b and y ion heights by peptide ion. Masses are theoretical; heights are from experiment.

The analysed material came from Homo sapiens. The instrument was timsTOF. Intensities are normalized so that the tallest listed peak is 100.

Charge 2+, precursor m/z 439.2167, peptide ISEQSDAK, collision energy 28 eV
333.1768 15 y3
420.2089 22 y4
545.2566 13 b5
548.2675 17 y5
660.2835 8 b6
677.3101 30 y6
764.3421 100 y7

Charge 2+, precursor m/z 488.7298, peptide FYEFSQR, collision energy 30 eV
303.1775 28 y2
311.1390 19 b2
390.2096 31 y3
537.2780 48 y4
666.3206 100 y5
829.3839 47 y6

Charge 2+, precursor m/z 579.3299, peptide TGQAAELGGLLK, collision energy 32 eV
260.1969 31 y2
287.1350 34 b3
358.1721 32 b4
373.2809 15 y3
429.2092 18 b5
430.3024 15 y4
487.3239 100 y5
600.4079 77 y6
729.4505 59 y7
785.3788 10 b9
800.4876 52 y8
871.5247 74 y9
898.4629 20 b10
999.5833 18 y10
1056.6047 25 y11